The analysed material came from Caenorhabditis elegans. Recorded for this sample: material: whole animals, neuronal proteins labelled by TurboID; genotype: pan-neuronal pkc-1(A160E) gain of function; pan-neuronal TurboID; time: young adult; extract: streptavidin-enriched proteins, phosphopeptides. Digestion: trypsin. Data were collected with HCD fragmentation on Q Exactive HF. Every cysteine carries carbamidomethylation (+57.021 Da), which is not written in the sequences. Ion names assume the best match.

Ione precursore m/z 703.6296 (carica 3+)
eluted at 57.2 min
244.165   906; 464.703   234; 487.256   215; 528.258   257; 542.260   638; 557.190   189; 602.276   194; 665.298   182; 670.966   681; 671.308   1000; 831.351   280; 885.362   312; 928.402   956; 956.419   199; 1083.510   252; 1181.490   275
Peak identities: 244.17 y2, 487.26 y4, 602.28 y5, 831.35 y7, 928.40 y8, 464.70 y8 2+, 1181.49 b9, 885.36 y15-H3PO4 2+, 1083.51 b9-H3PO4, 542.26 b9-H3PO4 2+, 670.97 p-H3PO4 3+
Best match: KINS(ph)RDEEEPNDDDQPK
Estimated confidence: 0.90
Modifications: phosphorylation on S4
Calculated monoisotopic mass: 2107.8695 Da
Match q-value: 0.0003
Organism: Caenorhabditis elegans